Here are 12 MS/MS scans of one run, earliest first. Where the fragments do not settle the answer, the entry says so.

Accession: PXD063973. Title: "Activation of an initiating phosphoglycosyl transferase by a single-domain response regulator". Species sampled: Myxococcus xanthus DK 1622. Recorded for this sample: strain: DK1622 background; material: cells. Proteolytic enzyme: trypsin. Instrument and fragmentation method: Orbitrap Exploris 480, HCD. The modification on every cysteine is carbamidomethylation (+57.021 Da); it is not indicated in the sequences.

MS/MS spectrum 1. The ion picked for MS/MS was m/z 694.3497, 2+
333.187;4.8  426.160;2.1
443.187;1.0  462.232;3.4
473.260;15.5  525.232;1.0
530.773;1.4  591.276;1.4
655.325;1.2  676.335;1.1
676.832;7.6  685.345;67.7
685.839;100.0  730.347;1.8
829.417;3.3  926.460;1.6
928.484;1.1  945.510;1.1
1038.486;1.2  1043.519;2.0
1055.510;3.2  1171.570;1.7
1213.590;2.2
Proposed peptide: QAQDVVREEASR
Probability: 99%
Elemental formula: C55H94N20O22; Precursor error: -0.2 ppm; Share of listed intensity explained: 96%; Neutral mass: 1386.685 Da
Matched peaks: 333.187: y3 | 426.160: b4-NH3 | 443.187: b4 | 462.232: y4 | 473.260: y8^2 | 525.232: b5-NH3 | 530.773: y9^2 | 591.276: y5 | 685.345: prec-H2O^2 | 685.839: prec-NH3^2 | 730.347: y6-NH3 | 829.417: y7-NH3 | 926.460: b8 | 928.484: y8-NH3 | 945.510: y8 | 1038.486: b9-NH3 | 1043.519: y9-NH3 | 1055.510: b9 | 1171.570: y10-NH3 | 1213.590: b11

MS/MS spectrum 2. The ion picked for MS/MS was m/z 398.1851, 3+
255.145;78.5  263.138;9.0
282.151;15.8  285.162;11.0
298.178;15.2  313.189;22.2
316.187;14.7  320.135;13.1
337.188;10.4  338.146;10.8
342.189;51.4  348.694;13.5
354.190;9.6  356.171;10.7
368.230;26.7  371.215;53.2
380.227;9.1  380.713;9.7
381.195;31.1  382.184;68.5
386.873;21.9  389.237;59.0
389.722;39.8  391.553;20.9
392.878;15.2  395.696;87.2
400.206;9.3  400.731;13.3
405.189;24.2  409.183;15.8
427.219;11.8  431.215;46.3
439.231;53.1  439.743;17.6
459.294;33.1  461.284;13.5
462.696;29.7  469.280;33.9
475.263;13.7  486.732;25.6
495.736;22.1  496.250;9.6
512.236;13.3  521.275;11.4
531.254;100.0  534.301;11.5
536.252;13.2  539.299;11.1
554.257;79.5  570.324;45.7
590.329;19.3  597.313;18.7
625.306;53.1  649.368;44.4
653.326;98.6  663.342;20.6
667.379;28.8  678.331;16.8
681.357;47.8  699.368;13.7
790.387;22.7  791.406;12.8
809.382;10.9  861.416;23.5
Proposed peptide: MAEAHVDYTR
Probability: 99%
Elemental formula: C50H77N15O17S; Precursor error: -0.7 ppm; Share of listed intensity explained: 34%; Neutral mass: 1191.533 Da
Matched peaks: 320.135: EAH-H2O internal | 338.146: EAH internal | 395.696: y6^2 | 409.183: AEAH internal | 431.215: y7^2 | 439.231: y3 | 486.732: y8-H2O^2 | 495.736: y8^2 | 531.254: y9^2 | 536.252: y4-H2O | 554.257: y4 | 653.326: y5 | 790.387: y6 | 861.416: y7

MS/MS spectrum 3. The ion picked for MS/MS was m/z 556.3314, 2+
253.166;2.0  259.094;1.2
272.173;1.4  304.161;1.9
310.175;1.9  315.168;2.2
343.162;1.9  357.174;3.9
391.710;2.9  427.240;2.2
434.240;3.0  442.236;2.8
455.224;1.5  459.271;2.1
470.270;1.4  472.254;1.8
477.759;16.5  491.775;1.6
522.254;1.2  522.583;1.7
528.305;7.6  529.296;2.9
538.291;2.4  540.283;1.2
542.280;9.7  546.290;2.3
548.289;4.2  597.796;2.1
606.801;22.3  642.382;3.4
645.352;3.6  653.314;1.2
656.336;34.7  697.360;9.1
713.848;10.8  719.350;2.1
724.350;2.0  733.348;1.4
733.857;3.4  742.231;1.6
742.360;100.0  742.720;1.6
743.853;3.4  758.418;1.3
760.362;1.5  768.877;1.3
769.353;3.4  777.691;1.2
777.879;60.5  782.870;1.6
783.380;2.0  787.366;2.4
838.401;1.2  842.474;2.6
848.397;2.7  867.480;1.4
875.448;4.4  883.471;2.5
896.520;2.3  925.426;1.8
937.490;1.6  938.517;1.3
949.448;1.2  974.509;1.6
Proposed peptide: LRAEPVVTAR
Probability: 60%
Next best: anything else 40%
Neutral mass: 1110.648 Da
Matched peaks: 253.166: b2-NH3 | 470.270: b4 | 528.305: y5-NH3 | 642.382: y6 | 842.474: y8

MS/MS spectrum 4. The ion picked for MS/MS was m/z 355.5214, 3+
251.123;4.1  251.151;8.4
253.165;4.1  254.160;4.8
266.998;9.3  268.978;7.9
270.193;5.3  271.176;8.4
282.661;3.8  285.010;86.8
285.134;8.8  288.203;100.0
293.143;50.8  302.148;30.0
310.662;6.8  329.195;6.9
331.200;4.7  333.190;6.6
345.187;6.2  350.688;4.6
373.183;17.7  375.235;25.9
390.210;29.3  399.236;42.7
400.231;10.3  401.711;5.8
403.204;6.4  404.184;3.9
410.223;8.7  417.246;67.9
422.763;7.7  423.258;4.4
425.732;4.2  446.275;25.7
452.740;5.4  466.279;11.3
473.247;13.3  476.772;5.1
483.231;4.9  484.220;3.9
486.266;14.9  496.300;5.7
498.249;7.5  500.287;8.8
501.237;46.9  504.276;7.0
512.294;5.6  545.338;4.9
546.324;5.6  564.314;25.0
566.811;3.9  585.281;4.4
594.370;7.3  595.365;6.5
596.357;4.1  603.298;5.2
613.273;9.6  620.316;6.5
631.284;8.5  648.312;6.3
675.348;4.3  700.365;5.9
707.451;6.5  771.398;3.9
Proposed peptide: SREQFEIR
Probability: 98%
Elemental formula: C45H73N15O15; Precursor error: +1.2 ppm; Share of listed intensity explained: 36%; Neutral mass: 1063.542 Da
Matched peaks: 251.123: b4^2 | 270.193: y2-H2O | 271.176: y2-NH3 | 282.661: y4^2 | 288.203: y2 | 345.187: a3 | 373.183: b3 | 399.236: y3-H2O | 417.246: y3 | 483.231: b4-H2O | 484.220: b4-NH3 | 564.314: y4 | 620.316: a5 | 631.284: b5-NH3 | 648.312: b5 | 675.348: y5-NH3

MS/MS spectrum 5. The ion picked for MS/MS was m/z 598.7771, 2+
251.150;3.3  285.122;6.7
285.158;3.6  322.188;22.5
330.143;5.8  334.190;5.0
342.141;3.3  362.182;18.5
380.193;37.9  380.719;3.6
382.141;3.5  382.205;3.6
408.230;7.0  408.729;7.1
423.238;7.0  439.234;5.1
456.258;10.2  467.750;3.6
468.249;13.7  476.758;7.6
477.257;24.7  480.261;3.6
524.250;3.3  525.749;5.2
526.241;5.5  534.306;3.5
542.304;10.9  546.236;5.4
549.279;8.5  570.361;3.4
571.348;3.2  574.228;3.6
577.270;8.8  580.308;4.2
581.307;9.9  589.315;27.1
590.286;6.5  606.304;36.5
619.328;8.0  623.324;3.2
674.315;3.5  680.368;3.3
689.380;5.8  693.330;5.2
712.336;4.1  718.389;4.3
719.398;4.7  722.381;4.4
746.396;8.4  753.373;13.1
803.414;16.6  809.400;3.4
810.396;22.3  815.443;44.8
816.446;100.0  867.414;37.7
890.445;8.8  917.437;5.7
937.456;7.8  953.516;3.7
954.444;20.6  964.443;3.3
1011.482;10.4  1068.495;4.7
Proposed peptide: AGNSGGFGGM[+15.9949]GLR
Probability: 99%
Elemental formula: C48H77N17O17S; Precursor error: -0.6 ppm; Share of listed intensity explained: 29%; Neutral mass: 1195.540 Da
Matched peaks: 330.143: b4 | 525.749: y11-H2O^2 | 526.241: y11-NH3^2 | 542.304: y6-CH4SO | 549.279: y5 | 574.228: b7-NH3 | 606.304: y6 | 746.396: y8-CH4SO | 753.373: y7 | 803.414: y9-CH4SO | 810.396: y8 | 867.414: y9 | 890.445: y10-CH4SO | 954.444: y10 | 1068.495: y11

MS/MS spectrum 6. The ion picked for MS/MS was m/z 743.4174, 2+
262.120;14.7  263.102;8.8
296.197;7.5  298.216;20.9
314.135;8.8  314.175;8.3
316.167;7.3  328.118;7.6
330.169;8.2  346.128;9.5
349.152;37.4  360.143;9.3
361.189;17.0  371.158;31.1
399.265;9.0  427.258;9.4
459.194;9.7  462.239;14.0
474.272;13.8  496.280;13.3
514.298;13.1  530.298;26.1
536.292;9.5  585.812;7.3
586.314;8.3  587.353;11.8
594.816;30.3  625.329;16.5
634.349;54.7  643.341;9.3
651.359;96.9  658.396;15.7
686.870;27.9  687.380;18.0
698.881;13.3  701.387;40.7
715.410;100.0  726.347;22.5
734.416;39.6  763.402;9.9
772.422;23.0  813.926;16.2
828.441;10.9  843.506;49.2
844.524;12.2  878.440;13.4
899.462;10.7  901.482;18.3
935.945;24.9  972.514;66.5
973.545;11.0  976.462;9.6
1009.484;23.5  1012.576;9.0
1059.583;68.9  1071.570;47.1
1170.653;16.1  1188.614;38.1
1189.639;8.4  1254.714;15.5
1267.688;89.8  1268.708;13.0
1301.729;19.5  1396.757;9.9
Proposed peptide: LALESEKGAILEGR
Probability: 99%
Elemental formula: C64H112N18O22; Precursor error: +0.3 ppm; Share of listed intensity explained: 50%; Neutral mass: 1484.820 Da
Matched peaks: 298.216: b3 | 314.175: ALE internal | 328.118: ESE-H2O internal | 330.169: LES internal | 346.128: ESE internal | 361.189: y3 | 399.265: a4 | 427.258: b4 | 474.272: y4 | 496.280: b5-H2O | 514.298: b5 | 530.298: y10^2 | 585.812: y11-H2O^2 | 586.314: y11-NH3^2 | 587.353: y5 | 594.816: y11^2 | 625.329: b6-H2O | 643.341: b6 | 651.359: y12^2 | 658.396: y6 | 686.870: y13^2 | 715.410: y7 | 734.416: prec-H2O^2 | 828.441: b8 | 843.506: y8 | 1012.576: b10 | 1059.583: y10 | 1188.614: y11 | 1254.714: b12 | 1301.729: y12

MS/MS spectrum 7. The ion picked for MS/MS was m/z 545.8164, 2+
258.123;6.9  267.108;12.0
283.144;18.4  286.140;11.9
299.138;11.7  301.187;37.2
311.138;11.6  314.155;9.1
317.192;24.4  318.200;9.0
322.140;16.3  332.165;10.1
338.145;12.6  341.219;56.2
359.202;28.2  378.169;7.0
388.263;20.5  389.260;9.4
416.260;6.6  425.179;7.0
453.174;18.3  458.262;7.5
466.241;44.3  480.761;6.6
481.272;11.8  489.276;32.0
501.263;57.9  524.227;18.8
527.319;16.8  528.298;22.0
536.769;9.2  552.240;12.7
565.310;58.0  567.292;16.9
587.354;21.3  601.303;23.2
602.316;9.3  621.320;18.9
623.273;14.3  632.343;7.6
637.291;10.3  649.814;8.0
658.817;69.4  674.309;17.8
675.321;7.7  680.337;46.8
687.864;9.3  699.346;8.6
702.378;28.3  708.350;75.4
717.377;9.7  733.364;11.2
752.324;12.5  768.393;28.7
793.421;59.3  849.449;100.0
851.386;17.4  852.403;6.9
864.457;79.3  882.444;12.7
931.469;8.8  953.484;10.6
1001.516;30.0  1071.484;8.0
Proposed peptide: LKFDAELVR
Probability: 90%
Elemental formula: C50H83N13O14; Precursor error: +0.0 ppm; Share of listed intensity explained: 14%; Neutral mass: 1089.618 Da
Matched peaks: 389.260: b3 | 480.761: y8-NH3^2 | 489.276: y8^2 | 587.354: y5 | 702.378: y6 | 849.449: y7

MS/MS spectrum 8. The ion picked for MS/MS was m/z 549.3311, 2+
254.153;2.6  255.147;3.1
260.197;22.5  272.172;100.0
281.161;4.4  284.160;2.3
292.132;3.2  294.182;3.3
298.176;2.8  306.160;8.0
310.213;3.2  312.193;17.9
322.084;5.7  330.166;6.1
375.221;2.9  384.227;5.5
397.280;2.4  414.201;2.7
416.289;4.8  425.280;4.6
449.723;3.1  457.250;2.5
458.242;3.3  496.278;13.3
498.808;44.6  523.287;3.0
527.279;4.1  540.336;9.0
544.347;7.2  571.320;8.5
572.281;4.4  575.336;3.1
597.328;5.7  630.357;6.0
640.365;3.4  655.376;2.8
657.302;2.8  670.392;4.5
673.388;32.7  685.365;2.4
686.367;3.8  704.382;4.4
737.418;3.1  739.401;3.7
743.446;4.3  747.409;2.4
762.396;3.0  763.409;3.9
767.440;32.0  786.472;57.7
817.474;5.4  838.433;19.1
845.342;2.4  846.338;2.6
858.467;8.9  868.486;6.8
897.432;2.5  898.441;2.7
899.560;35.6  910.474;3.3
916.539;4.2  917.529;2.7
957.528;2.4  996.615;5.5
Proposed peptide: TPIIEQGVLK
Probability: 99%
Elemental formula: C50H88N12O15; Precursor error: -1.4 ppm; Share of listed intensity explained: 43%; Neutral mass: 1096.648 Da
Matched peaks: 260.197: y2 | 294.182: b3-H2O | 312.193: b3 | 397.280: a4 | 414.201: EQGV internal | 416.289: y4 | 425.280: b4 | 498.808: y9^2 | 540.336: prec-H2O^2 | 544.347: y5 | 655.376: y6-H2O | 673.388: y6 | 739.401: b7 | 786.472: y7 | 899.560: y8 | 996.615: y9

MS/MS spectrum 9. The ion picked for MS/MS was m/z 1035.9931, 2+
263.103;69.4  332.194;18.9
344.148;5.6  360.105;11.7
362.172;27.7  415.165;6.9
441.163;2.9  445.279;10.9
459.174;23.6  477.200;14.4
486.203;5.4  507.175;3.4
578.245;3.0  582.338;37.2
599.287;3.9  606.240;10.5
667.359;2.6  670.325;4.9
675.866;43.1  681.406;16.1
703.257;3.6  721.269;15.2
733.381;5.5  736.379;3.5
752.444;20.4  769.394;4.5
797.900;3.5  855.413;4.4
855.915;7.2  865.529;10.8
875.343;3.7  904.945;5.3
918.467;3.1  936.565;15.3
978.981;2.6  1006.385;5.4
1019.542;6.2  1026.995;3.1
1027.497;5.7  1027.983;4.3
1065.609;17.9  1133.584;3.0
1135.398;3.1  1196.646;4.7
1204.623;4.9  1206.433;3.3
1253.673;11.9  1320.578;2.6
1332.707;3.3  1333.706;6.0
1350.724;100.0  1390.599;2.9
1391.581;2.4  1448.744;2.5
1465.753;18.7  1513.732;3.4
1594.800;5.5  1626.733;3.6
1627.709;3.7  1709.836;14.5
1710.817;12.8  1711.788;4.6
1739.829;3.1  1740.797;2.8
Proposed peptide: DFVDEDPGMEALAVHINAK
Probability: 99%
Elemental formula: C90H139N23O31S; Precursor error: -0.6 ppm; Share of listed intensity explained: 87%; Neutral mass: 2069.972 Da
Matched peaks: 263.103: b2 | 332.194: y3 | 344.148: VDE internal | 360.105: DED internal | 362.172: b3 | 415.165: PGME internal | 445.279: y4 | 459.174: VDED internal | 477.200: b4 | 486.203: PGMEA internal | 578.245: a5 | 582.338: y5 | 599.287: PGMEAL internal | 606.240: b5 | 667.359: y13-NH3^2 | 675.866: y13^2 | 681.406: y6 | 703.257: b6-H2O | 721.269: b6 | 733.381: y14^2 | 752.444: y7 | 797.900: y15^2 | 855.413: y16^2 | 855.915: y16^2 iso1 | 865.529: y8 | 875.343: b8 | 904.945: y17^2 | 936.565: y9 | 1006.385: b9 | 1026.995: prec-H2O^2 | 1027.497: prec-H2O^2 iso1 | 1065.609: y10 | 1196.646: y11 | 1253.673: y12 | 1332.707: y13-H2O | 1333.706: y13-NH3 | 1350.724: y13 | 1390.599: b13 | 1465.753: y14 | 1594.800: y15 | 1709.836: y16

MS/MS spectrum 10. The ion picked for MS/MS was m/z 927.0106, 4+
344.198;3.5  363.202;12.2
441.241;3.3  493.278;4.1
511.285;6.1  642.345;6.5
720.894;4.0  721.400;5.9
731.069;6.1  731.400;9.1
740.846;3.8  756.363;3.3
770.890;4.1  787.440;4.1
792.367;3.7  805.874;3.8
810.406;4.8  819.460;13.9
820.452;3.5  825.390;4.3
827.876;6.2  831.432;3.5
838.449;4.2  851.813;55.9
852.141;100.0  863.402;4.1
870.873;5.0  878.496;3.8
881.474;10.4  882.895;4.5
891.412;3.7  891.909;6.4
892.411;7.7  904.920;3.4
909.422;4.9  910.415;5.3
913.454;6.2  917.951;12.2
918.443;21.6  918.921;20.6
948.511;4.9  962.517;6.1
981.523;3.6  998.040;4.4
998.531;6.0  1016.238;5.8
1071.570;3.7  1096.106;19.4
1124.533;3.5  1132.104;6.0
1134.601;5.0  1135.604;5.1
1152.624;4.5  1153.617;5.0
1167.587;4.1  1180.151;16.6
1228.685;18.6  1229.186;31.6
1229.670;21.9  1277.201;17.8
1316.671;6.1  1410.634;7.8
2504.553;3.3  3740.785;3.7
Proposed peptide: LLADTQPAAVATPPPAPVAAPVLQVSSAGSPVKDLEAR
Probability: 90%
Elemental formula: C165H274N44O52; Precursor error: -0.4 ppm; Share of listed intensity explained: 64%; Neutral mass: 3704.013 Da
Matched peaks: 363.202: PPPA internal | 511.285: PAAVAT internal | 642.345: b6 | 721.400: b7-H2O | 731.069: y22^3 | 731.400: y6 | 819.460: y25^3 | 820.452: y16-NH3^2 | 851.813: y26^3 | 852.141: y26^3 iso1 | 878.496: y17^2 | 881.474: b9 | 962.517: y19^2 | 998.040: y20^2 | 1071.570: y10 | 1096.106: y22^2 | 1134.601: b12-H2O | 1135.604: b12-NH3 | 1152.624: b12 | 1180.151: y24^2 | 1228.685: y25^2 | 1229.186: y25^2 iso1 | 1229.670: y12 | 1277.201: y26^2 | 1316.671: y13

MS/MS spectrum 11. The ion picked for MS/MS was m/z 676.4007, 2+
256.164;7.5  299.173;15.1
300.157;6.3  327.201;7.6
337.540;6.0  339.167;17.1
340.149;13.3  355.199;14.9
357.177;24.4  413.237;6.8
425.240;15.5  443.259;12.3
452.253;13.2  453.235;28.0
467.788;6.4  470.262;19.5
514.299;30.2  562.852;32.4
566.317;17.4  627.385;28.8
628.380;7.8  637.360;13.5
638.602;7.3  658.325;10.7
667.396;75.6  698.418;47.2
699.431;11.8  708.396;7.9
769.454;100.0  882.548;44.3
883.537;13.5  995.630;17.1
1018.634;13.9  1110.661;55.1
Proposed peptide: QLDLLAALAAQPK
Probability: 99%
Elemental formula: C61H106N16O18; Precursor error: -0.2 ppm; Share of listed intensity explained: 79%; Neutral mass: 1350.787 Da
Matched peaks: 256.164: LAA internal | 327.201: AALA internal | 339.167: b3-H2O | 340.149: b3-NH3 | 355.199: y3-NH3 | 357.177: b3 | 443.259: y4 | 452.253: b4-H2O | 453.235: b4-NH3 | 470.262: b4 | 514.299: y5 | 566.317: b5-NH3 | 627.385: y6 | 637.360: b6-NH3 | 667.396: prec-H2O^2 | 698.418: y7 | 708.396: b7-NH3 | 769.454: y8 | 882.548: y9 | 995.630: y10 | 1110.661: y11

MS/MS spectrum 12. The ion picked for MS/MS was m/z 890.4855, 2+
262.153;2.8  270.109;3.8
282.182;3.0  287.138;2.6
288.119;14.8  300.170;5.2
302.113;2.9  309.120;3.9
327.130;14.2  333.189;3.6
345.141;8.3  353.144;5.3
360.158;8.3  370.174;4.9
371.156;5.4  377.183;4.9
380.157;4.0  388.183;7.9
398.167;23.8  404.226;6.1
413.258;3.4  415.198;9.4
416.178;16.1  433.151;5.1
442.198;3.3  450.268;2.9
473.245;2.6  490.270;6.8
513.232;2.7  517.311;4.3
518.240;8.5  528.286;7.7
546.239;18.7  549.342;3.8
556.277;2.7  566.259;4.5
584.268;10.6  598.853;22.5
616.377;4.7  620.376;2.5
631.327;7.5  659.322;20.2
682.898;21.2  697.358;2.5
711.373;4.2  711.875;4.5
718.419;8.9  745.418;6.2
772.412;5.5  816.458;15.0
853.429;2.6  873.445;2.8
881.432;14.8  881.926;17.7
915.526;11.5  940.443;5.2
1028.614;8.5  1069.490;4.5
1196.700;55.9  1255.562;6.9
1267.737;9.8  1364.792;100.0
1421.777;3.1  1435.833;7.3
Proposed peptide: DTQAPRWQPAQVRVK
Probability: 55%
Next best: DTQAPWRQPAQVRVK 5%; anything else 40%
The order of two neighbouring residues is in doubt.
Neutral mass: 1778.956 Da
Matched peaks for the first candidate: 327.130: b3-H2O | 345.141: b3 | 388.183: a4 | 398.167: b4-H2O | 416.178: b4 | 513.232: b5 | 682.898: y11^2 | 718.419: y12^2 | 1267.737: y10 | 1364.792: y11 | 1435.833: y12